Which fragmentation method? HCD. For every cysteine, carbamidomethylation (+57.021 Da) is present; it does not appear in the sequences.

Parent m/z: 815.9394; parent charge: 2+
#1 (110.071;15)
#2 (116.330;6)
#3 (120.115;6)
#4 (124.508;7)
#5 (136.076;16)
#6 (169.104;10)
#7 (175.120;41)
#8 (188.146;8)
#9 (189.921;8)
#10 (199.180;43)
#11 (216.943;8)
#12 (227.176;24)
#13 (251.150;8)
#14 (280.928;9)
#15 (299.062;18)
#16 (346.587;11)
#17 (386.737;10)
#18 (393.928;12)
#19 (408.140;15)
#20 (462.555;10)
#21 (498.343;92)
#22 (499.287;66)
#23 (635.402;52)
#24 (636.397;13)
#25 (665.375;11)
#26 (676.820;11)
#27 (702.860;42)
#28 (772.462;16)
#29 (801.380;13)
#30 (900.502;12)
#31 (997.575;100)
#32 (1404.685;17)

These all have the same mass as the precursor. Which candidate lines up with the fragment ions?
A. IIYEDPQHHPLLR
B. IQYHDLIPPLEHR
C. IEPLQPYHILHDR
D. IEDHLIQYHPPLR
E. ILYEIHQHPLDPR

Answer A: IIYEDPQHHPLLR.

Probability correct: 0.99
Explained peaks: 110.07 immonium H, 136.08 immonium Y, 175.12 y1, 199.18 a2, 227.18 b2, 386.74 y6²⁺, 408.14 internal-YED, 498.34 y4, 499.29 y8²⁺, 635.40 y5, 702.86 y11²⁺, 772.46 y6, 997.58 y8, 1404.69 y11